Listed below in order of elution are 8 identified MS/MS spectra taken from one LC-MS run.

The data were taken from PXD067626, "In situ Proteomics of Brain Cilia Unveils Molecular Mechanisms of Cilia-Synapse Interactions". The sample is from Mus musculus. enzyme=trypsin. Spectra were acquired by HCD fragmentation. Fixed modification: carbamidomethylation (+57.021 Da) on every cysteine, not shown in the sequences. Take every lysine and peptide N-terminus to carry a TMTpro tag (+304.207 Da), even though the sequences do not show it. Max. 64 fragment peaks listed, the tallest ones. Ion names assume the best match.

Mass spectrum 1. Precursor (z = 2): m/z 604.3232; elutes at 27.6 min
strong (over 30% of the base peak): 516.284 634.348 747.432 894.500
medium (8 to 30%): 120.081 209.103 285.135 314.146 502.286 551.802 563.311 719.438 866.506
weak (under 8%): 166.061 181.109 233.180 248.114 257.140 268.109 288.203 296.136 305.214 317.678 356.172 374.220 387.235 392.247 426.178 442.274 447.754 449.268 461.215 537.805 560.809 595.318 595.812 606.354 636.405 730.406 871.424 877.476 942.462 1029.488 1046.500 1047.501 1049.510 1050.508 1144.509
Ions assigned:
- immonium F, 120.081
- int(HA-CO), 181.109
- int(HA), 209.103
- int(FH-CO), 257.140
- int(FH), 285.135
- y3-H2O, 296.136
- whole tag, 305.214
- y3, 314.146
- int(FHA), 356.172
- b1, 392.247
- b2, 449.268
- y4, 461.215
- b7²⁺, 516.284
- b8²⁺, 551.802
- b3, 563.311
- precursor-H2O²⁺, 595.318
- precursor-NH3²⁺, 595.812
- a4, 606.354
- b4, 634.348
- a5, 719.438
- b5-NH3, 730.406
- b5, 747.432
- a6, 866.506
- b6-NH3, 877.476
- b6, 894.500
Top candidate: SGNALFHAS (confidence 99%)
Theoretical neutral mass: 1206.6318 Da; Protein match: Eukaryotic translation initiation factor 3 subunit A (Eif3a, P23116); Measured neutral mass: 1206.632 Da

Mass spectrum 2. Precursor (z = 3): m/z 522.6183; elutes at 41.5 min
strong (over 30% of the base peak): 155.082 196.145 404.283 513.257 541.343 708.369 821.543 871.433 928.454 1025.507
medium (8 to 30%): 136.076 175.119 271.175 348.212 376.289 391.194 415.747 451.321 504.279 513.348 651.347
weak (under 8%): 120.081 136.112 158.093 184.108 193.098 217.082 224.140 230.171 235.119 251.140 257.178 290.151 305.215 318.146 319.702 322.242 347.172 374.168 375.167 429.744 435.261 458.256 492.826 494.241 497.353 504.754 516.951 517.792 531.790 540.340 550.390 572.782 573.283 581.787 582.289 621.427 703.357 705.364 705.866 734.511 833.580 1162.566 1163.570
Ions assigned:
- immonium F, 120.081
- immonium Y, 136.076
- int(PG), 155.082
- y1-NH3, 158.093
- y1, 175.119
- int(SE), 217.082
- int(HP), 235.119
- b2²⁺, 271.175
- whole tag, 305.215
- int(PGY), 318.146
- b3²⁺, 319.702
- b4²⁺, 348.212
- y3-NH3, 374.168
- int(PGYG), 375.167
- a1, 376.289
- y3, 391.194
- b1, 404.283
- b5²⁺, 429.744
- b6²⁺, 458.256
- y4, 504.279
- y9²⁺, 513.257
- a2, 513.348
- b7²⁺, 531.790
- b2, 541.343
- y10-H2O²⁺, 572.782
- y10-H2O²⁺ M+1, 573.283
- y10²⁺, 581.787
- y10²⁺ M+1, 582.289
- y5, 651.347
- y6, 708.369
- y7, 871.433
- y8, 928.454
- y9, 1025.507
- y10, 1162.566
- y10 M+1, 1163.570
Top candidate: VHPGYGFLSER (confidence 99%)
Theoretical neutral mass: 1564.8323 Da; Measured neutral mass: 1564.833 Da

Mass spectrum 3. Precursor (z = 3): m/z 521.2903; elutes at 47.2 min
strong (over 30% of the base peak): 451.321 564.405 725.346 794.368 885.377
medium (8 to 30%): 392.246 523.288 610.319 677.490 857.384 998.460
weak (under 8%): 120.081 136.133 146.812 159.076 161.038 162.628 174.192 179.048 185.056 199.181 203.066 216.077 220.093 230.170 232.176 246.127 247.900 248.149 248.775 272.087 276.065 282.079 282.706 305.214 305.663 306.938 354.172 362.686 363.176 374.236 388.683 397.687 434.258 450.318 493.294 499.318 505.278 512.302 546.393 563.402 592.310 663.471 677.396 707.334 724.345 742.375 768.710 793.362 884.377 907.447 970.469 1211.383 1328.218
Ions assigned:
- int(SD-H2O), 185.056
- int(SD), 203.066
- int(DC), 276.065
- y2²⁺, 282.706
- whole tag, 305.214
- b1, 392.246
- y1, 451.321
- b2-H2O, 505.278
- b2, 523.288
- y2-H2O, 546.393
- y2, 564.405
- b3-H2O, 592.310
- b3, 610.319
- y3, 677.490
- b4-H2O, 707.334
- b4, 725.346
- a5, 857.384
- b5, 885.377
- a6, 970.469
- b6, 998.460
Top candidate: SMSDCLIK (confidence 99%)
Theoretical neutral mass: 1560.8501 Da; Protein match: Mitochondrial glutamate carrier 1 (Slc25a22, Q9D6M3); Measured neutral mass: 1560.849 Da

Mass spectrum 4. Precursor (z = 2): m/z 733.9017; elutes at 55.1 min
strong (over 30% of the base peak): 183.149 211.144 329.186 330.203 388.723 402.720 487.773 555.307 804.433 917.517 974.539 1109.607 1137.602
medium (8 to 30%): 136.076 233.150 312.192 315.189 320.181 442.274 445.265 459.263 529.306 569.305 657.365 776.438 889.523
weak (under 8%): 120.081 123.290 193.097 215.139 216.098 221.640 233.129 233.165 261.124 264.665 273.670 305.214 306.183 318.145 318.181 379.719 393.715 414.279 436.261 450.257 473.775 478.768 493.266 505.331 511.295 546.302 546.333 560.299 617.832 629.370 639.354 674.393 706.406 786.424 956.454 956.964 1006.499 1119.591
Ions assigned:
- immonium F, 120.081
- immonium Y, 136.076
- int(PI-CO), 183.149
- int(PI), 211.144
- y2-H2O, 215.139
- int(SQ), 216.098
- int(YP-CO), 233.129
- y2, 233.150
- int(YP), 261.124
- whole tag, 305.214
- y3-H2O, 312.192
- int(GYP), 318.145
- int(FIG), 318.181
- y3, 330.203
- a1, 414.279
- b1, 442.274
- b5-H2O²⁺, 450.257
- b5²⁺, 459.263
- b6-H2O²⁺, 478.768
- b6²⁺, 487.773
- y4, 493.266
- b2-H2O, 511.295
- b2, 529.306
- b7-H2O²⁺, 560.299
- b7²⁺, 569.305
- b8²⁺, 617.832
- a3, 629.370
- b3-H2O, 639.354
- b3, 657.365
- a4, 776.438
- b4-H2O, 786.424
- b4, 804.433
- a5, 889.523
- b5, 917.517
- b6, 974.539
- a7, 1109.607
- b7-H2O, 1119.591
- b7, 1137.602
Top candidate: HSQFIGYPIT (confidence 99%)
Theoretical neutral mass: 1465.7890 Da; Measured neutral mass: 1465.789 Da

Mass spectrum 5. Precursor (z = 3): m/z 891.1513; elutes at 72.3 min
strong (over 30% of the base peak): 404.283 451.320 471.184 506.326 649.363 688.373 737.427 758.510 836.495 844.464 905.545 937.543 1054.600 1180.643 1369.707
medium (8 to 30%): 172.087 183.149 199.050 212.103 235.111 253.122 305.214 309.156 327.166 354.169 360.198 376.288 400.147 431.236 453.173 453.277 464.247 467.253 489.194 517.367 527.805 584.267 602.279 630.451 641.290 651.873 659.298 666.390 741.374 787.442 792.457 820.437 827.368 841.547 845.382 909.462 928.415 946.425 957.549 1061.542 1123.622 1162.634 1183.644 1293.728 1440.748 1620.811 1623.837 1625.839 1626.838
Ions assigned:
- whole tag, 305.214
- int(PTQ-H2O), 309.156
- int(PTQ), 327.166
- y4, 360.198
- a1, 376.288
- b1, 404.283
- y5, 431.236
- b2, 517.367
- y12²⁺, 527.805
- int(PTQAGE), 584.267
- b3, 630.451
- y8, 688.373
- b4, 758.510
- y9, 787.442
- b5-CH4SO, 841.547
- y10, 844.464
- b5, 905.545
- y11, 957.549
- y12, 1054.600
- y13, 1183.644
- y15, 1369.707
- y16, 1440.748
Top candidate: VLLQM(ox)PTQAGEEPLGVGSIAAGGR (confidence 99%)
Theoretical neutral mass: 2670.4335 Da; Protein match: Histidine--tRNA ligase, cytoplasmic (Hars1, Q61035); Measured neutral mass: 2670.432 Da

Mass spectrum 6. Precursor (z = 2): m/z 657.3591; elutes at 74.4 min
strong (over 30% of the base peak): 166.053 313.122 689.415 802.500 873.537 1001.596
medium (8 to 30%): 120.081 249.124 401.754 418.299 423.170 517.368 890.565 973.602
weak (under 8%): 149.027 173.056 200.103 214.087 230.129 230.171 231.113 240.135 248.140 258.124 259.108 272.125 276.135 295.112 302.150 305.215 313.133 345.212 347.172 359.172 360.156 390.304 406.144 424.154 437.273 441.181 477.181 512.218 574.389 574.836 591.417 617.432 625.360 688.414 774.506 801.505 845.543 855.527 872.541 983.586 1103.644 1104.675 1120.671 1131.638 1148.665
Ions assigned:
- immonium F, 120.081
- y1, 166.053
- int(GD), 173.056
- int(AQ), 200.103
- int(QF-CO), 248.140
- y2-CH4SO, 249.124
- int(VGD), 272.125
- int(QF), 276.135
- y2-H2O, 295.112
- whole tag, 305.215
- y2, 313.122
- int(AQF), 347.172
- a1, 390.304
- b1, 418.299
- y3-H2O, 423.170
- y3-NH3, 424.154
- y3, 441.181
- y4, 512.218
- b2, 517.368
- b3, 574.389
- precursor-CH4SO²⁺, 625.360
- b4, 689.415
- a5, 774.506
- b5, 802.500
- a6, 845.543
- b6-H2O, 855.527
- b6, 873.537
- a7, 973.602
- b7-H2O, 983.586
- b7, 1001.596
- a8, 1120.671
- b8-NH3, 1131.638
- b8, 1148.665
Top candidate: IVGDLAQFM(ox) (confidence 99%)
Theoretical neutral mass: 1312.7022 Da; Measured neutral mass: 1312.704 Da

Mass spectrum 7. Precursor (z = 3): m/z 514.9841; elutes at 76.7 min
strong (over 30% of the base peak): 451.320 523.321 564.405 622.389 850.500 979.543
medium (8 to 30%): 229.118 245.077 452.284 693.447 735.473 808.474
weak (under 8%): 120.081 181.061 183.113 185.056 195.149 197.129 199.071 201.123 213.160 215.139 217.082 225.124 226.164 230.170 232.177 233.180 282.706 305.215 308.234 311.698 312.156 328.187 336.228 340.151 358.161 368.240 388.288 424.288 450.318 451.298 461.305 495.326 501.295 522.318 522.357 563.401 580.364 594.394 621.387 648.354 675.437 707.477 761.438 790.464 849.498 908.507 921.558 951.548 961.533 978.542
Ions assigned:
- immonium F, 120.081
- int(LD-CO), 201.123
- int(VL), 213.160
- int(DE-CO), 217.082
- y1²⁺, 226.164
- int(LD), 229.118
- int(DE), 245.077
- y2²⁺, 282.706
- whole tag, 305.215
- int(VLD), 328.187
- int(LDE-H2O), 340.151
- int(LDE), 358.161
- a1, 424.288
- y1, 451.320
- b1, 452.284
- a2, 495.326
- b2, 523.321
- y2, 564.405
- a3, 594.394
- b3, 622.389
- y3-H2O, 675.437
- y3, 693.447
- a4, 707.477
- b4, 735.473
- y4-H2O, 790.464
- y4, 808.474
- b5, 850.500
- y5, 921.558
- a6, 951.548
- b6-H2O, 961.533
- b6, 979.543
Top candidate: FAVLDELK (confidence 99%)
Theoretical neutral mass: 1541.9314 Da; Measured neutral mass: 1541.930 Da

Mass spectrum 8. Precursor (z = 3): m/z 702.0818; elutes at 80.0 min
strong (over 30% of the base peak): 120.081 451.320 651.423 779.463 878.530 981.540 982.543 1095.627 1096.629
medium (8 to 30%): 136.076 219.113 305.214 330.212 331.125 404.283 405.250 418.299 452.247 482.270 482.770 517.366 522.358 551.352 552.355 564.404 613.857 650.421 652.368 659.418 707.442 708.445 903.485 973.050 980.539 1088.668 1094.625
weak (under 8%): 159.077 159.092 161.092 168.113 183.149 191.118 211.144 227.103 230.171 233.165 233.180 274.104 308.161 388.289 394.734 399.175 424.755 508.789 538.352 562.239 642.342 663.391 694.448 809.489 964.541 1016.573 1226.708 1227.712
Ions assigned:
- immonium F, 120.081
- whole tag, 305.214
- y3²⁺, 330.212
- y4²⁺, 394.734
- b1, 418.299
- y1, 451.320
- y5²⁺, 452.247
- y6²⁺, 508.789
- b2, 517.366
- y2, 522.358
- y8²⁺, 613.857
- y3, 659.418
- y9²⁺, 663.391
- b4, 779.463
- b5, 878.530
- y5, 903.485
- y6, 1016.573
- b7, 1088.668
- y8, 1226.708
- y8 M+1, 1227.712
Top candidate: LVFDVPLLN(deam)EHAK (confidence 99%)
Theoretical neutral mass: 2103.2225 Da; Protein match: Ryanodine receptor 2 (Ryr2, E9Q401); Measured neutral mass: 2103.224 Da